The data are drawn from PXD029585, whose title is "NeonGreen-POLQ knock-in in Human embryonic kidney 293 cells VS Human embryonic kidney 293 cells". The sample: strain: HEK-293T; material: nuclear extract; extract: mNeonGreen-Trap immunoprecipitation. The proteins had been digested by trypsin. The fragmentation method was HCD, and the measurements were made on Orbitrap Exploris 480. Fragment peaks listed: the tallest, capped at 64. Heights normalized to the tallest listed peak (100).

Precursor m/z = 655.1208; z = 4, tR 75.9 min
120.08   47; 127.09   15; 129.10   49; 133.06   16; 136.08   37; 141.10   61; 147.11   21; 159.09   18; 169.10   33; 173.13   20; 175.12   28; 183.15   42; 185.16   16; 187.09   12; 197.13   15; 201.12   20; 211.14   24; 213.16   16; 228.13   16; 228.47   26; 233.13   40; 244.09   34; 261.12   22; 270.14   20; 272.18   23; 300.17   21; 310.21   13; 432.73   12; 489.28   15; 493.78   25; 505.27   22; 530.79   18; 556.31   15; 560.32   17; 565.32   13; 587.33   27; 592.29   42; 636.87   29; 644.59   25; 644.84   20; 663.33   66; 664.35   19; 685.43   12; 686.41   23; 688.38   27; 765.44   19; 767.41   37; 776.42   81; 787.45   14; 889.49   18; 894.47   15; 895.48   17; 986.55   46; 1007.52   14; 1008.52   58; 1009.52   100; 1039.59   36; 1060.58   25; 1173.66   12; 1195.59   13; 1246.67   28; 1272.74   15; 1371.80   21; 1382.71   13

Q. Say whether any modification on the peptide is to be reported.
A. None.

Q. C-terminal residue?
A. Lysine, symbol K.

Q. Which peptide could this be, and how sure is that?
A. IKAENPGGPPVLVVPYPILASGETAK
ID confidence: 0.99

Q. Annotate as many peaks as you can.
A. {"129.10": "y1-H2O", "136.08": "immonium Y", "147.11": "y1", "201.12": "y2-NH3", "270.14": "b5-NH3^2", "310.21": "internal PVL", "432.73": "b9^2", "493.78": "y10^2", "505.27": "y5", "530.79": "b11^2", "556.31": "b5", "587.33": "b12^2", "592.29": "y6", "636.87": "b13^2", "663.33": "y7", "686.41": "b14^2", "767.41": "b8", "776.42": "y8", "889.49": "y9", "986.55": "y10", "1060.58": "b11", "1173.66": "b12", "1246.67": "y12", "1272.74": "b13", "1371.80": "b14"}

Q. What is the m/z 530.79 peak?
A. At m/z 530.79: b11^2, corresponding to the first 11 residues (IKAENPGGPPV), charge 2+.

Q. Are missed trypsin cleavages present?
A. 1 left uncut: after K2.

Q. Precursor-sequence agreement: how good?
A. From the calculated m/z, 655.1204, an error of +0.5 ppm follows.